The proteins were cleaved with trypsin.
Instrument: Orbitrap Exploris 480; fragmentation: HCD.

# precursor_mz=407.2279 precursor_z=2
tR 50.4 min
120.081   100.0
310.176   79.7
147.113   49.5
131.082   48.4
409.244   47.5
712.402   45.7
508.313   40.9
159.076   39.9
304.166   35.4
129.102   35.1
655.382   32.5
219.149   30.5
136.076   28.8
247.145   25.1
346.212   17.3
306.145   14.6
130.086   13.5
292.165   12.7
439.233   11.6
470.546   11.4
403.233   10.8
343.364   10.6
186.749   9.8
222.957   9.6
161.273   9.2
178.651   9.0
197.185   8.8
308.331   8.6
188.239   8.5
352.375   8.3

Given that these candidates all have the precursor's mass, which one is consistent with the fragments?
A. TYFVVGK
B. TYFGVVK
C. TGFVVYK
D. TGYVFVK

Choose C, TGFVVYK.

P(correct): 0.99
Matched peaks:
120.081  Imm-F
310.176  y2
147.113  y1
131.082  a2
409.244  y3
712.402  y6
508.313  y4
159.076  b2
304.166  int. GFV
129.102  y1-H2O
655.382  y5
219.149  int. FV-CO
136.076  Imm-Y
247.145  int. FV
346.212  int. FVV
306.145  b3
130.086  y1-NH3
292.165  y2-H2O
403.233  int. GFVV